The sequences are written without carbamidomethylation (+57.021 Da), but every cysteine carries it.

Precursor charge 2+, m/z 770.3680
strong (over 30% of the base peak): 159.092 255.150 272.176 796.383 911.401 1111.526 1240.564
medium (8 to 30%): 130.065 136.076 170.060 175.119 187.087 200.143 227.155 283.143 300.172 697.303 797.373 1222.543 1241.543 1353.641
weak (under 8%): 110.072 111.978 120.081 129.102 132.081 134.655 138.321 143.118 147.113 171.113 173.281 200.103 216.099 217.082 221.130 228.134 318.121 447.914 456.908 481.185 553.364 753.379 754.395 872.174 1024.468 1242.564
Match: WIESIDVQAYCR 0.99
Mass error: +1.7 ppm; Matched intensity: 59%; Backbone bonds with an ion: 7 of 11; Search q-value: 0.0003; Source protein: Uncharacterized protein (TPE_1133, S6A8D3); Position in protein: 429-440; Measured neutral mass: 1538.721 Da; Residues the ladder does not order: S4-I5, Q8-C11
Explained peaks:
272.176: a2
1240.564: y10
1111.526: y9
796.383: y6
159.092: imm W
911.401: y7
136.076: imm Y
175.119: y1
1353.641: y11
300.172: b2
697.303: y5
1222.543: y10-H2O
217.082: ES internal
228.134: VQ internal
481.185: y3-NH3
318.121: y2-NH3
200.103: QA internal

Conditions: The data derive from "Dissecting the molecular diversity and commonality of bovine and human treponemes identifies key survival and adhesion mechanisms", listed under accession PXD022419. The sample: organism: Treponema pedis; material: cell pellet. Protein digestion was performed with trypsin. Instrument of acquisition: Q Exactive.